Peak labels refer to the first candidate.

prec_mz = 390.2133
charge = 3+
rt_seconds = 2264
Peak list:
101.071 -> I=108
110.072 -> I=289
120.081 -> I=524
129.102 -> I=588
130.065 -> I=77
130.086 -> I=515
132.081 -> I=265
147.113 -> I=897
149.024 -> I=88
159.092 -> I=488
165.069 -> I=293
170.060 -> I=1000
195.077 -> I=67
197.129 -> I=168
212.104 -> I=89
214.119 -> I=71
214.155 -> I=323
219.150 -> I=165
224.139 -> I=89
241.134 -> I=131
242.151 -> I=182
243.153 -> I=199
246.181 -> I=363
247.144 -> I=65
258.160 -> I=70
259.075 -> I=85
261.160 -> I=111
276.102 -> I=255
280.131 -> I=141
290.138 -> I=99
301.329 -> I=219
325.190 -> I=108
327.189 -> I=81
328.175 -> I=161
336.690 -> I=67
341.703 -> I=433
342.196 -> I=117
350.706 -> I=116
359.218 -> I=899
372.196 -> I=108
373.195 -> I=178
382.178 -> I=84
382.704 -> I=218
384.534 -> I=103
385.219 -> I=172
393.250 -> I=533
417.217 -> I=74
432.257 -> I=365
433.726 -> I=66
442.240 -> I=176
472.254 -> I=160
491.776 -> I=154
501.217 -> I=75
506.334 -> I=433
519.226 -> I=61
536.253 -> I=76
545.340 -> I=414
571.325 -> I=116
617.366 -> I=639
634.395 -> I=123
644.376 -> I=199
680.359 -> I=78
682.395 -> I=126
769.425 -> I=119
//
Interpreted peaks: y4 (432.26), y5 +L (545.34), y6 +H (682.40), y6++ (341.70), y7 +S (769.43), y7++ (385.22), y8++ +N (442.24), y9++ +V (491.78), y8-NH3++ (433.73), a2 (258.16), precursor-NH3+++ (384.53), imm H (110.07), imm W (159.09)
Sequence: WVNSHLARVS [near certain, 99%]
Molecular formula: C52H81N17O14
Precursor mass error: +2.7 ppm
Bonds covered: 6 of 9
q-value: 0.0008
Order not fixed by the main ion series: A7-S10

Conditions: The biological material was derived from Mus musculus. Sample conditions: strain: C57BL/10J; extract: SDS lysate, MED FASP LysC and trypsin digest. Proteolysis: trypsin. The instrument in this experiment was Q Exactive HF; ions were fragmented by HCD.